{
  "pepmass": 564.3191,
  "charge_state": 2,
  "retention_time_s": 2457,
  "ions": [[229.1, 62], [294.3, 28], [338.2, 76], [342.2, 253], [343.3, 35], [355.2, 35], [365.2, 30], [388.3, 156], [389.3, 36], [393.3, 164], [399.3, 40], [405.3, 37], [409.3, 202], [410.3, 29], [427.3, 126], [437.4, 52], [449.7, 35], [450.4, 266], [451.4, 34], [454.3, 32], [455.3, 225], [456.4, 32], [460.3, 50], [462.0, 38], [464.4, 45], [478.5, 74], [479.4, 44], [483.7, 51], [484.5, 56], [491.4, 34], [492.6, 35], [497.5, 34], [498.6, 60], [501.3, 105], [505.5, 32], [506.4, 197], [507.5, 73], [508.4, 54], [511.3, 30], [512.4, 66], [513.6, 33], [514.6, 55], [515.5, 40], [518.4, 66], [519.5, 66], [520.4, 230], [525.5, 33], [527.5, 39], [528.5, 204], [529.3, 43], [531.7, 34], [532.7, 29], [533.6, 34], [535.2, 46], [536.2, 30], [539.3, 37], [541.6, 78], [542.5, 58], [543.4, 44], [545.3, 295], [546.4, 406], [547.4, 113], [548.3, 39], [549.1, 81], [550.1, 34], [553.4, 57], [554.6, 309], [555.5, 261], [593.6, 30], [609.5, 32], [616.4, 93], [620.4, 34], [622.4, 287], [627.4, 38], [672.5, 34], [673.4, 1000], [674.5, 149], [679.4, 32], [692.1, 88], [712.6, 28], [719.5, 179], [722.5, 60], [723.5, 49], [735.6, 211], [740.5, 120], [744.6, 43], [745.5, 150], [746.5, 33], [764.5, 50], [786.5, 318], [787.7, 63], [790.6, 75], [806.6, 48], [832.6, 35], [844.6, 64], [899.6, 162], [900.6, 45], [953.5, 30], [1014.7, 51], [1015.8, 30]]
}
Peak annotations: y7 = 673.4, y8 = 786.5, y9++ = 450.4, b3 = 342.2, b4 = 455.3, y9 = 899.6, y4 = 388.3, y7 isotope = 674.5, a4 = 427.3, b7 = 740.5, y5 = 501.3, y6 = 616.4, b5 = 512.4, y8 isotope = 787.7, b2 = 229.1, b7-H2O = 722.5, b4-H2O = 437.4, y10 = 1014.7, y9 isotope = 900.6, b6 = 627.4, y4 isotope = 389.3, b4 isotope = 456.4, y10 isotope = 1015.8
Candidate sequences:
* LDLLGN(+0.98)LPGSK (confidence 99%)
Modified residues: deamidation on N6; Calculated mass: 1126.6234 Da; Precursor mass error: +0.2 ppm; Intensity explained: 37%; Backbone bonds with an ion: 7 of 10; Order not shown by the fragments: P8-K11

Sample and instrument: The sample was taken from Homo sapiens. The sample: strain: HEK293T; material: cells; treatment: bait: MALAT1-targeting guide RNA; method: CARPID proximity labelling, LC-MS/MS. The proteins underwent trypsin digestion. Fragment masses are of low resolution, good to about 0.5 m/z.